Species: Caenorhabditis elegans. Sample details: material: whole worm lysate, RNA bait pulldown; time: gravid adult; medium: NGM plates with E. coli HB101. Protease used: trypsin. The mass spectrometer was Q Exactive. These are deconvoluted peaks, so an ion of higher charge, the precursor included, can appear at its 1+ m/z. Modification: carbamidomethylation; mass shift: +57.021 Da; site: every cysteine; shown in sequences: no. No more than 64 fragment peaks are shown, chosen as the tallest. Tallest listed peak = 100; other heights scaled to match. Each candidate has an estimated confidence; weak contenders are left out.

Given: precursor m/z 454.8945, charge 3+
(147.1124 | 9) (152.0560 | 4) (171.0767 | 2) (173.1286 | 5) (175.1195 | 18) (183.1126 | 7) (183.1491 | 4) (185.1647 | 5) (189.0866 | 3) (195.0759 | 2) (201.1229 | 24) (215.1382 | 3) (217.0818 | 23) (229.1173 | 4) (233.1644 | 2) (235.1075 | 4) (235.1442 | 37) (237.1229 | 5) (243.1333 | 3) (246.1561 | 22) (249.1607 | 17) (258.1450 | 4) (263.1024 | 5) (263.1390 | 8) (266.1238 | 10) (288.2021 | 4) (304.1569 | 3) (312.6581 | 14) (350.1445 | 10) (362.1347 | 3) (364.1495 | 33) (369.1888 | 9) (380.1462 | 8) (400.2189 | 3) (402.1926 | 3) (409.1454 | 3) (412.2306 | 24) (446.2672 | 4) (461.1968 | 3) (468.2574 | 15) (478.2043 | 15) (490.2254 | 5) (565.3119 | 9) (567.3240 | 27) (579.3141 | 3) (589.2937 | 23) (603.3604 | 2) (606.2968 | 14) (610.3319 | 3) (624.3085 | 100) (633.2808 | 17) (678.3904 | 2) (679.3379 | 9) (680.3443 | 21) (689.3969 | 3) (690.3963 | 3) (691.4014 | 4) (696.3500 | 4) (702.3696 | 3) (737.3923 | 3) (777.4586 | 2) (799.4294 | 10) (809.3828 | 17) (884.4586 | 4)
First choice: VYTDFIPDHQK (confident, 99%)
Modified residues: none
Chemical formula: C63H91N15O19
Protein's organism: Caenorhabditis elegans
Observed mass: 1361.662 Da
Cleavage: one end was not made by the enzyme
Order taken from the database: V1-Y2, T3-D4, P7-D8, H9-Q10
Fragment assignments: 147.1124 y1 | 412.2306 y3 | 624.3085 y5 | 312.6581 y5++ | 737.3923 y6 | 884.4586 y7 | 263.1390 b2 | 258.1450 y2-NH3 | 606.2968 y5-H2O | 461.1968 b4-H2O | 235.1442 a2 | 350.1445 int PDH | 362.1347 int YTD-H2O | 364.1495 int TDF | 380.1462 int YTD | 478.2043 int PDHQ